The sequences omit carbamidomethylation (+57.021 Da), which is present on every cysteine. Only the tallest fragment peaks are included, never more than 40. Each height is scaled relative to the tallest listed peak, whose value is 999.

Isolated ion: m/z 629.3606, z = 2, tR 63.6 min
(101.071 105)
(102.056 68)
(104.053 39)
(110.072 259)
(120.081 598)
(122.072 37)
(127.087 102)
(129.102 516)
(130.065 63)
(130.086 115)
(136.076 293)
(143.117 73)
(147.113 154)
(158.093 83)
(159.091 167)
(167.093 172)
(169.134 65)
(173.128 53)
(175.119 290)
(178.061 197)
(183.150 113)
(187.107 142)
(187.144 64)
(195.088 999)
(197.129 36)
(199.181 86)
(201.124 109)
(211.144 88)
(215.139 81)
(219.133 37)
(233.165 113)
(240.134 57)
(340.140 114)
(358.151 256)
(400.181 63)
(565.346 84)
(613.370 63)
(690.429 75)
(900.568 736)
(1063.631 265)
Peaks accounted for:
y1: 175.119
y6: 690.429
y8: 900.568
y9: 1063.631
b2: 195.088
b3: 358.151
y1-17: 158.093
b3-18: 340.140
a2: 167.093
internal PI-28: 183.150
internal PI: 211.144
internal PIFLAA: 613.370
H immonium: 110.072
F immonium: 120.081
Y immonium: 136.076
Best hit: GHYPIFLAAIR, high
Chemical formula: C61H92N16O13; Monoisotopic mass: 1256.7030 Da; Precursor mass error: +2.9 ppm; Intensity explained: 63%; Bond coverage: 4 of 10; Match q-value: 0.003; Order taken from the database: G1-H2, P4-I5, F6-I10

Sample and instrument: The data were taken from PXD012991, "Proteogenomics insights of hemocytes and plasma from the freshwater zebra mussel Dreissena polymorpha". Organism(s): Dreissena polymorpha. Proteogenomic study of zebra mussel hemolymph combining RNA-seq-derived protein databases with shotgun proteomics to discover immune proteins in hemocytes and plasma. Four hemolymph-derived protein samples were analysed. Enzyme: trypsin. Instrument = Q Exactive.